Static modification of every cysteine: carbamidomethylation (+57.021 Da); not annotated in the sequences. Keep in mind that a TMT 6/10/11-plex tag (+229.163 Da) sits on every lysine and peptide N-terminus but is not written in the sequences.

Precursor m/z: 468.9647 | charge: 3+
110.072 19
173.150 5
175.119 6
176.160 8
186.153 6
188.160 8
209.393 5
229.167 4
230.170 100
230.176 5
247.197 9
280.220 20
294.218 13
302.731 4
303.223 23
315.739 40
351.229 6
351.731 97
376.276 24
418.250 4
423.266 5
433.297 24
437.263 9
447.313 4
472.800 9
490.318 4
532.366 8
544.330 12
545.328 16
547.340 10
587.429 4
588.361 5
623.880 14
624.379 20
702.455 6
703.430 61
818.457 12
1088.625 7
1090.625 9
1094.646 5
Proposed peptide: KN(deam)GNVGK
Confidence in the match: near certain
Alternatives: none found
PTMs: deamidation on N2
Theoretical neutral mass: 1403.8705 Da
Explained intensity: 55%
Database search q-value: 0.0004
Source protein: LIM domain and actin-binding protein 1 (LIMA1, Q9UHB6)
Position in protein: 644-650
Organism: Homo sapiens
Measured neutral mass: 1403.872 Da
Peak annotations: cleaved tag at 230.17, b1++ at 294.22, b2++ at 351.73, y1 at 376.28, y2 at 433.30, b4++ at 437.26, y3 at 532.37, b1 at 587.43, b2 at 702.46, y5 at 703.43, y6 at 818.46

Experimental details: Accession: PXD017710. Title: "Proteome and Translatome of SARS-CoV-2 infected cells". Species: Homo sapiens. Conditions of this sample: run type: fraction series; material: cells; fraction: 7. Proteolysis was carried out with trypsin. Precursors were fragmented using HCD; instrument: Q Exactive HF.